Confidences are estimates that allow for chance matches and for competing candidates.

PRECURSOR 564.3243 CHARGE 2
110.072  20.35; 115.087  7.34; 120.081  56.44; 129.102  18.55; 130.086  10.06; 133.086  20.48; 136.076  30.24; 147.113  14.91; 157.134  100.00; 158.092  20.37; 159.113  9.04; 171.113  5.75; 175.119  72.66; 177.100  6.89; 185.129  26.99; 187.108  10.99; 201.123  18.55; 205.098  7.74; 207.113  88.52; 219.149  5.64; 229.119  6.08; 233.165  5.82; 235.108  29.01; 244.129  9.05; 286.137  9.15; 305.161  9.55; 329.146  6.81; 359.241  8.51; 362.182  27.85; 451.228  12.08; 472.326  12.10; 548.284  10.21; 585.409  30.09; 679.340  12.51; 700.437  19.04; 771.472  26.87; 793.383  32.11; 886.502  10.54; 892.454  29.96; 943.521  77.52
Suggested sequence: ALGDADLLALR
How sure: confident
Competing matches: none found
Modifications: none
Molecular formula: C49H86N14O16
Monoisotopic mass: 1126.6346 Da
Share of listed intensity explained: 46%
Cleavages seen: 8 of 10
Observed mass: 1126.634 Da
Stretches of unproven order: A1-L2, A9-L10
Peaks accounted for: 157.13 (a2), 158.09 (y1-NH3), 171.11 (internal LG), 175.12 (y1), 185.13 (b2), 201.12 (internal DL-CO), 229.12 (internal DL), 359.24 (y3), 472.33 (y4), 585.41 (y5), 700.44 (y6), 771.47 (y7), 886.50 (y8), 943.52 (y9)

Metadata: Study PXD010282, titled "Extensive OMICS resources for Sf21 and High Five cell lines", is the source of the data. Species in the dataset: Spodoptera frugiperda and Trichoplusia ni. Proteins were subjected to digestion with trypsin. Charge deconvolution was applied to those fragments whose charge was readable.